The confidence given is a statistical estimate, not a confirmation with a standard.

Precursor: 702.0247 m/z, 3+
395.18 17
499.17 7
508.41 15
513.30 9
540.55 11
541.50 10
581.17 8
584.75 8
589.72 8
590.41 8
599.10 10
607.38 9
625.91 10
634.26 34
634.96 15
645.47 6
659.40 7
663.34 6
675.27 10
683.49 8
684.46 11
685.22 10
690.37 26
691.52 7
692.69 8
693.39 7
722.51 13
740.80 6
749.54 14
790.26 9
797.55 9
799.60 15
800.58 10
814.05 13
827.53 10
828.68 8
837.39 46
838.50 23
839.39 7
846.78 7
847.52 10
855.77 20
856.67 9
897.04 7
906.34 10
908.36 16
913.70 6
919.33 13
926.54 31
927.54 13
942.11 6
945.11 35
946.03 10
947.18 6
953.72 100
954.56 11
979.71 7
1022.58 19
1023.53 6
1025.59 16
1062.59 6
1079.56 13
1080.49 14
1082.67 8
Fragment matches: {"y3+": 395.18, "y4+": 508.41, "b10++": 513.30, "y10++": 540.55, "b12++": 599.10, "y5+": 607.38, "b13++": 634.26, "y12-H2O++": 645.47, "b7+": 684.46, "y6+": 722.51, "b15++": 749.54, "b8+": 797.55, "y7+": 837.39, "y7+ isotope": 838.50, "b17++": 855.77, "b18-H2O++": 897.04, "b18++": 906.34, "y8+": 908.36, "b9+": 926.54, "b9+ isotope": 927.54, "y18++": 953.72, "b19++": 979.71, "y9+": 1022.58, "y9+ isotope": 1023.53, "b10+": 1025.59, "y10-NH3+": 1062.59, "y10+": 1079.56, "b11+": 1082.67}
Candidates, best first:
- VVGNDKALEVGNADDVLTM[Oxidation]K (confidence 99%)
Modifications: oxidation on M19
Chemical formula: C88H150N24O33S
Error: +0.2 ppm
Bonds covered: 14 of 19
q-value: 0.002

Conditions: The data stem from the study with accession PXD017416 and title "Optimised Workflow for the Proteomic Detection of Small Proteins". Sample details: organism: Bacillus subtilis; strain: 168 trp+; material: cells; extract: Arg-C digest; method: LTQ Orbitrap Elite, CID. The fragments were produced by CID. Fragments were measured at unit resolution, so match them within 0.5 m/z.